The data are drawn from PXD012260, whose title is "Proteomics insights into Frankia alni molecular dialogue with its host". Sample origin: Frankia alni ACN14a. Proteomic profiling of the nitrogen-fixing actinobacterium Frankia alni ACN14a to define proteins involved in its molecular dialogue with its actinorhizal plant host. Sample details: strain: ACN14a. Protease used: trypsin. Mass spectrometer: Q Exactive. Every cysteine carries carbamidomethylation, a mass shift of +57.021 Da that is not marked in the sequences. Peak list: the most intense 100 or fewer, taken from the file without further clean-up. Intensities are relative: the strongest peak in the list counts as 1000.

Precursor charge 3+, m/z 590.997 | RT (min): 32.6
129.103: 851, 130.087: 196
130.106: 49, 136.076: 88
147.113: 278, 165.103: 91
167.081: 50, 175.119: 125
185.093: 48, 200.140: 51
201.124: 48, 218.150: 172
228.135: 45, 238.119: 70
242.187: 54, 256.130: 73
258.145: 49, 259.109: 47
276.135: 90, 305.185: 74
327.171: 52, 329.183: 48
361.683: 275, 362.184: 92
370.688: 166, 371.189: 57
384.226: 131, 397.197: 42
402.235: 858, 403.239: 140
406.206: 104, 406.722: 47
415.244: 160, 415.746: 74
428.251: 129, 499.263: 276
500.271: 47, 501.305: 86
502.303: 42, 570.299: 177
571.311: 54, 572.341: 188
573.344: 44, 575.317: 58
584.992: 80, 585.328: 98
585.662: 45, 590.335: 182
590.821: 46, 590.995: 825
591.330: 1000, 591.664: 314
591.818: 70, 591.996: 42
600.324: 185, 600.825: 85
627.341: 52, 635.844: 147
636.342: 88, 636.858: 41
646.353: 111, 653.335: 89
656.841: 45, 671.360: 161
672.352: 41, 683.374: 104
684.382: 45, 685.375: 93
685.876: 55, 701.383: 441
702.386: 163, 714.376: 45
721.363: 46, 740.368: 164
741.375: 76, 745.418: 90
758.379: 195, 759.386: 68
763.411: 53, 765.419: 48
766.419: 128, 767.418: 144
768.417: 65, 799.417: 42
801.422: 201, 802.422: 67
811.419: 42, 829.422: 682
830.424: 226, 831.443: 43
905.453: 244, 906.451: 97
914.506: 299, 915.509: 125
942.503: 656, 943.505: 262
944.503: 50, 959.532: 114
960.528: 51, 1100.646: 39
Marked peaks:
147.113 y1 +K
218.150 y2 +A
305.185 y3 +S
402.235 y4 +P
501.305 y5 +V
572.341 y6 +A
701.383 y7 +E
415.244 y8^2+ +K
1100.646 y11 +SAI
636.858 y13^2+ +AT
499.263 b5
570.299 b6 +A
758.379 b8 +TS
829.422 b9 +A
942.503 b10 +I
600.324 b12^2+ +KE
635.844 b13^2+ +A
685.375 b14^2+ +V
129.103 y1-18
130.087 y1-17
200.140 y2-18
201.124 y2-17
384.226 y4-18
683.374 y7-18
799.417 y17-17^2+
653.335 b7-18
327.171 b7-18^2+
740.368 b8-18
370.688 b8-18^2+
811.419 b9-18
406.206 b9-18^2+
801.422 a9
914.506 a10
584.992 p-18^3+
585.328 p-17^3+
590.995 p^3+
167.081 PS-18 internal
185.093 PS internal
228.135 GGI internal
238.119 PSA-18 internal
242.187 IK internal
256.130 PSA internal
258.145 KE internal
329.183 KEA internal
428.251 KEAV internal
130.106 y1-18 iso1
371.189 b8-18^2+ iso1
403.239 y4 iso1
415.746 y8^2+ iso1
500.271 b5 iso1
573.344 y6 iso1
585.662 p-17^3+ iso1
591.330 p^3+ iso1
591.664 p^3+ iso2
591.996 p^3+ iso3
600.825 b12^2+ iso1
636.342 b13^2+ iso1
684.382 y7-18 iso1
685.876 b14^2+ iso1
702.386 y7 iso1
741.375 b8-18 iso1
759.386 b8 iso1
802.422 a9 iso1
830.424 b9 iso1
915.509 a10 iso1
943.505 b10 iso1
944.503 b10 iso2
Interpretation: RGGIDATSAIKEAVPSAK
Match confidence: firm
Also possible: none close
Mods: none
Elemental formula: C75H131N23O26
Cleavages seen: 13 of 17
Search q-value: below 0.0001
Organism: Frankia alni
Order not fixed by the main ion series: R1-D5